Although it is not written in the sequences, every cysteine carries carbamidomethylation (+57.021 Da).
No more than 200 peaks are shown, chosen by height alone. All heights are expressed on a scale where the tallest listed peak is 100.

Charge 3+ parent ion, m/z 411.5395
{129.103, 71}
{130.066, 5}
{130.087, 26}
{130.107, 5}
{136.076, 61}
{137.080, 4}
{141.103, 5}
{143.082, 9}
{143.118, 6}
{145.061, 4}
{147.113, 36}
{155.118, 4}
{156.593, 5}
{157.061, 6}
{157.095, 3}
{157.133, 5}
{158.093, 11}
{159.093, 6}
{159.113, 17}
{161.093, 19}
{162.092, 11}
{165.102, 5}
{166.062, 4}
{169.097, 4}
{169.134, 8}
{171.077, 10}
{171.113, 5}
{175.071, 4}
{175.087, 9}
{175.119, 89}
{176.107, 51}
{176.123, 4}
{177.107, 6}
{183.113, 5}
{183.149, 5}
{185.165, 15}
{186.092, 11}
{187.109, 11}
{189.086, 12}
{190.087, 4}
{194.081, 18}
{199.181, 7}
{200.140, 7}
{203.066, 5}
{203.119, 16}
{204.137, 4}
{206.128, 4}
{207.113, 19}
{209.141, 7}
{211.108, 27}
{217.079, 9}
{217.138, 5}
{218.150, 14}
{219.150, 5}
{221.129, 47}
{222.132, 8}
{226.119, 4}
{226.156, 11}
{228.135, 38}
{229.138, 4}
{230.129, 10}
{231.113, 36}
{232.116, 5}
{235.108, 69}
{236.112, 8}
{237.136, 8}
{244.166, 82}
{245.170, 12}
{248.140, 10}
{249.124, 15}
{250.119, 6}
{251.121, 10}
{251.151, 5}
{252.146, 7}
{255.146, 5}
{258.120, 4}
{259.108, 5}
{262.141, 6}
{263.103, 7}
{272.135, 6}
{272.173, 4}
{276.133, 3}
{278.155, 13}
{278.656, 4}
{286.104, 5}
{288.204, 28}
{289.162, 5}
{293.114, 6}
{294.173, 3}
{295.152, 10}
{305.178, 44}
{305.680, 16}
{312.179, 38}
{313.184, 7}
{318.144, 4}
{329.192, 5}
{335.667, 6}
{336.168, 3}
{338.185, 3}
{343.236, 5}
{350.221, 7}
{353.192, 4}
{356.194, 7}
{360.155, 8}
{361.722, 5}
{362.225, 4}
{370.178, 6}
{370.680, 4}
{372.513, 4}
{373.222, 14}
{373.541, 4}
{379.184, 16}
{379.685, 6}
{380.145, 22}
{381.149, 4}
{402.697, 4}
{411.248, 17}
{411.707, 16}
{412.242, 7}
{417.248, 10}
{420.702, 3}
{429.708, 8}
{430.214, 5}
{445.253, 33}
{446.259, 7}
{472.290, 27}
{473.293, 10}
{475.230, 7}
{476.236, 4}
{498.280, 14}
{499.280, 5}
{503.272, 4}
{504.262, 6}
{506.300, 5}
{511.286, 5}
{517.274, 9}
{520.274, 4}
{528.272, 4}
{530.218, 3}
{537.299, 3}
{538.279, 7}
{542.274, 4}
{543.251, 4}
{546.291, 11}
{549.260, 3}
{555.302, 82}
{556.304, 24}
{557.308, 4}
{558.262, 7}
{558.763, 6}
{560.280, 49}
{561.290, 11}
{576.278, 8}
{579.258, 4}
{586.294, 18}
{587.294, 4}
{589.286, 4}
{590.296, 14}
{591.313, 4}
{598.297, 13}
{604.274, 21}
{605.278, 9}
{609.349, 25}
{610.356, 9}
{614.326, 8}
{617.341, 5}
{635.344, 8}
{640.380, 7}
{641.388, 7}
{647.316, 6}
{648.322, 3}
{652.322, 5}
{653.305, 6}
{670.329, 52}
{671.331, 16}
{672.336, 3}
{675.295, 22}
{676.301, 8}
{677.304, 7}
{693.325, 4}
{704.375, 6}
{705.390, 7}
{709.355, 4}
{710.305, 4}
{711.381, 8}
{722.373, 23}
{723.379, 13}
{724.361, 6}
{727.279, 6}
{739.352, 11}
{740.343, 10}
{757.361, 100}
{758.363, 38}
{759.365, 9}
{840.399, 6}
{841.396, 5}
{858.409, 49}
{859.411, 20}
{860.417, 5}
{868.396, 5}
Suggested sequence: VQFTSDGSVHR
Estimated confidence: near certain
Modifications: none
Precursor error: +1.7 ppm
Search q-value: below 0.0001
Residues the ladder does not order: V1-Q2
Ions assigned: y2++ at 156.59; y1-NH3+ at 158.09; y1+ at 175.12; y1+ 13C at 176.12; a2+ at 200.14; y3++ at 206.13; b2-NH3+ at 211.11; b2+ at 228.14; b2+ 13C at 229.14; y5++ at 278.16; y5++ 13C at 278.66; y2-NH3+ at 295.15; y2+ at 312.18; y2+ 13C at 313.18; y6++ at 335.67; y6++ 13C at 336.17; y7-H2O++ at 370.18; y7-H2O++ 13C at 370.68; y7++ at 379.18; y7++ 13C at 379.69; y8-H2O++ at 420.70; y8++ at 429.71; y4+ at 498.28; y4+ 13C at 499.28; y5-NH3+ at 538.28; y5+ at 555.30; y5+ 13C at 556.30; y5+ 13C2 at 557.31; y10-H2O++ at 558.26; y10-H2O++ 13C at 558.76; y6-H2O+ at 652.32; y6-NH3+ at 653.31; y6+ at 670.33; y6+ 13C at 671.33; y6+ 13C2 at 672.34; y7-H2O+ at 739.35; y7+ at 757.36; y7+ 13C at 758.36; y7+ 13C2 at 759.37; y8-H2O+ at 840.40; y8-H2O+ 13C at 841.40; y8+ at 858.41; y8+ 13C at 859.41; y8+ 13C2 at 860.42

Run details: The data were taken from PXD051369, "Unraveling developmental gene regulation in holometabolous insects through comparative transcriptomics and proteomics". Origin (species): Bombyx mori. Conditions of this sample: material: whole animal; time: pupa, day 3 post-pupation; stage: pupa. The digesting enzyme was trypsin. Acquisition details: instrument Orbitrap Exploris 480, fragmentation HCD.